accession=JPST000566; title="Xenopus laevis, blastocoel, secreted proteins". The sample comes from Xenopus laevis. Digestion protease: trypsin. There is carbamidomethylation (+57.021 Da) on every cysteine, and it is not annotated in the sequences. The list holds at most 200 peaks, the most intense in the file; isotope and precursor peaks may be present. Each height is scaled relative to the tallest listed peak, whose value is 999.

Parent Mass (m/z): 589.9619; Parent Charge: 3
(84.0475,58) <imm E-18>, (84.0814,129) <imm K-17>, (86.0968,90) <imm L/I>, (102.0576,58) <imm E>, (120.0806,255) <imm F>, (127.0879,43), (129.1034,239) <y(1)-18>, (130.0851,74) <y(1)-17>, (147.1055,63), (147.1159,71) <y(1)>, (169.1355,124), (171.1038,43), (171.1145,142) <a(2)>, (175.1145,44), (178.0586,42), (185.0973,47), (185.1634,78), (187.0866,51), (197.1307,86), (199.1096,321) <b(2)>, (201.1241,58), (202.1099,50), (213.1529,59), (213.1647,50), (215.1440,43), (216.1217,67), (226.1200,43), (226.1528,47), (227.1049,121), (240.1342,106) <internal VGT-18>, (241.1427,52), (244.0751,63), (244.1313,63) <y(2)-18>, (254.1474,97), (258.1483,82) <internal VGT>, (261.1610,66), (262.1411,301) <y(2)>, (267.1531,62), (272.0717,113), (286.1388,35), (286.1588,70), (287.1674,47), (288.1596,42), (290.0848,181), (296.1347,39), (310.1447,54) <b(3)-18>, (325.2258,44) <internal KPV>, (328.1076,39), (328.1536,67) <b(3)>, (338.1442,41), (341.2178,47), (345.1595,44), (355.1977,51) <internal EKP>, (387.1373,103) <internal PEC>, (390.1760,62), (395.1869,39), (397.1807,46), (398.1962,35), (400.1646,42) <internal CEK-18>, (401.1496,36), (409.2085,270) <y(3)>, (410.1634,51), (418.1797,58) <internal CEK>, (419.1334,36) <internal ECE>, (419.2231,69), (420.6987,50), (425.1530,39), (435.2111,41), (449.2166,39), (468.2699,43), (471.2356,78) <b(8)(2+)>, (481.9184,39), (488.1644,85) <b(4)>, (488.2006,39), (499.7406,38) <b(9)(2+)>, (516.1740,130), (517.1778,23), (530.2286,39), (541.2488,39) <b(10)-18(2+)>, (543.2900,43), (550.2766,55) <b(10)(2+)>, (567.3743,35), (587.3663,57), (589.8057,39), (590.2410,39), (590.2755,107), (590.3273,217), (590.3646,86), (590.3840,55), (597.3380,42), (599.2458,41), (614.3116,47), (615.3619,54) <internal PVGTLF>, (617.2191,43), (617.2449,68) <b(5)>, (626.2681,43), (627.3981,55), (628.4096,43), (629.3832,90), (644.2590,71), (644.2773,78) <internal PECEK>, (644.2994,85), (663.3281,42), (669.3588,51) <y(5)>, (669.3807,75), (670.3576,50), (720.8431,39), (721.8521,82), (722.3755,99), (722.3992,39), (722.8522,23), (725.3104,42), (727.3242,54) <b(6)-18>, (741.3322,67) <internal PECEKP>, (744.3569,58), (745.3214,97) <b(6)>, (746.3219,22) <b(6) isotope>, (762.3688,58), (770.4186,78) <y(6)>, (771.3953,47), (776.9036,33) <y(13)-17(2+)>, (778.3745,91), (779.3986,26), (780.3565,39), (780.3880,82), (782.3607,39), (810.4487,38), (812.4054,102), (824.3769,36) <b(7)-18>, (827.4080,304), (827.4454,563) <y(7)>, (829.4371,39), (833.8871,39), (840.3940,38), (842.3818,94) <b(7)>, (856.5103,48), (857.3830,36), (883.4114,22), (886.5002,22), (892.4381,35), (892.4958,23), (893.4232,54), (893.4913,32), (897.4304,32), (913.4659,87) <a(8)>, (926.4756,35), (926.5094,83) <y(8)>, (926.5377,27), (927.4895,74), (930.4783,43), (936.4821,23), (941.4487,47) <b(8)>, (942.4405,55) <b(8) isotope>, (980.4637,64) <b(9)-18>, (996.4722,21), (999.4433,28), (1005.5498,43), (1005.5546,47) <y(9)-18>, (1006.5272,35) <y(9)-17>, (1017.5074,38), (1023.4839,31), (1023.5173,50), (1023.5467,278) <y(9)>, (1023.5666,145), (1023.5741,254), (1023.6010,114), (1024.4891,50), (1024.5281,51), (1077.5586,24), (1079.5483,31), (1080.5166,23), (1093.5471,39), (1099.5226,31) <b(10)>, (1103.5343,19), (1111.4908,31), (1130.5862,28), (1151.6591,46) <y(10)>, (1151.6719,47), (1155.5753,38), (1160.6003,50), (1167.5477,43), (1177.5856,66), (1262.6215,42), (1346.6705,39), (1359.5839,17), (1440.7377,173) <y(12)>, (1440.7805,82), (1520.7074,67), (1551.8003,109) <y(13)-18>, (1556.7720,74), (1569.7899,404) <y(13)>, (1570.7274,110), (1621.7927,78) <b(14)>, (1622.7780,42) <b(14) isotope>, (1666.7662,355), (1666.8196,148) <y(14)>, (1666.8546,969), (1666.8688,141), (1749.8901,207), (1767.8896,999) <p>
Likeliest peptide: TPECEKPVGTLFFDK
Match probability: 99%
PTMs: only the fixed ones | Elemental formula: C80H122N18O25S | Error: +5.1 ppm | Share of listed intensity explained: 42% | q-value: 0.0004 | Measured neutral mass: 1766.864 Da | Stretches of unproven order: L11-F12